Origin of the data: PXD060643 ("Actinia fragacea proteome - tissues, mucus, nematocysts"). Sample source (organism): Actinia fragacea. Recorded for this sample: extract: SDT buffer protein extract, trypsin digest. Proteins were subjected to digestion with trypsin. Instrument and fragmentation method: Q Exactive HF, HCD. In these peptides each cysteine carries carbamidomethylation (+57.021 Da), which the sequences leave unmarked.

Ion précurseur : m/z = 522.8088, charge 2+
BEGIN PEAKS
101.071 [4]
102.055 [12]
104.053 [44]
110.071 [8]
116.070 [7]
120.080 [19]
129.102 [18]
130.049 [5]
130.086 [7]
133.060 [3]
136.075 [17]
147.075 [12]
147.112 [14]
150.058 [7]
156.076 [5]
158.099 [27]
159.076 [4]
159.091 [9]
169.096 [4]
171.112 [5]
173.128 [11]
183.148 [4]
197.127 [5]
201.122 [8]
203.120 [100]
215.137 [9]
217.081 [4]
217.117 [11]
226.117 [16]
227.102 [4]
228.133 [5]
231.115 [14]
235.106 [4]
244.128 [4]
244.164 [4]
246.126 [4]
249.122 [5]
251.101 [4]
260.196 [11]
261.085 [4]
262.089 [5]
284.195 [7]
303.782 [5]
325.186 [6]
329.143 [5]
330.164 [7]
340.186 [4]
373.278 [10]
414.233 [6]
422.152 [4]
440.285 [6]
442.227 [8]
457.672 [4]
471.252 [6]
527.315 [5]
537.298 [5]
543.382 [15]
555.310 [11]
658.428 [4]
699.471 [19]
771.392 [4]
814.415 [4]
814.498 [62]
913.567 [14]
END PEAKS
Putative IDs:
- MVDGVGLLIK, 0.99
Elemental formula: C47H85N11O13S | Error: -1.8 ppm | Backbone bonds with an ion: 7 of 9 | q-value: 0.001 | Precursor neutral mass: 1043.603 Da | Specificity: one end was not made by the enzyme
What each peak is:
m/z 104.053: M immonium
m/z 129.102: y1-H2O
m/z 130.086: y1-NH3
m/z 147.112: y1
m/z 171.112: int(GL)
m/z 203.120: a2
m/z 231.115: b2
m/z 260.196: y2
m/z 284.195: int(GLL)
m/z 329.143: int(DGVG)
m/z 373.278: y3
m/z 543.382: y5
m/z 699.471: y7
m/z 814.498: y8
m/z 913.567: y9